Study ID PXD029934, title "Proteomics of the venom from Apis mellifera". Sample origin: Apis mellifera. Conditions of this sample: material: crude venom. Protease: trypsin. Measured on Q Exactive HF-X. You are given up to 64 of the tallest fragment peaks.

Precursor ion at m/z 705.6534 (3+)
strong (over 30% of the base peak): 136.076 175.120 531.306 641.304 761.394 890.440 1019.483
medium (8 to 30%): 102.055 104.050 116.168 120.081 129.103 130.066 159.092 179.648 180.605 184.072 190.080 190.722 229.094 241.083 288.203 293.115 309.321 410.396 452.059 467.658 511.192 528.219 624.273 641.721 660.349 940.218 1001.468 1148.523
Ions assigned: 136.076: immonium Y; 761.394: y6; 641.304: b6; 531.306: y4; 890.440: y7; 175.120: y1; 1019.483: y8; 528.219: b5; 660.349: y5; 511.192: b5-NH3; 288.203: y2; 1148.523: y9; 102.055: immonium E; 624.273: b6-NH3; 229.094: b2; 159.092: immonium W; 293.115: internal YE; 1001.468: y8-H2O
Candidate: [Carbamidomethyl]-GNANNIYYEEETEGWLR, 0.65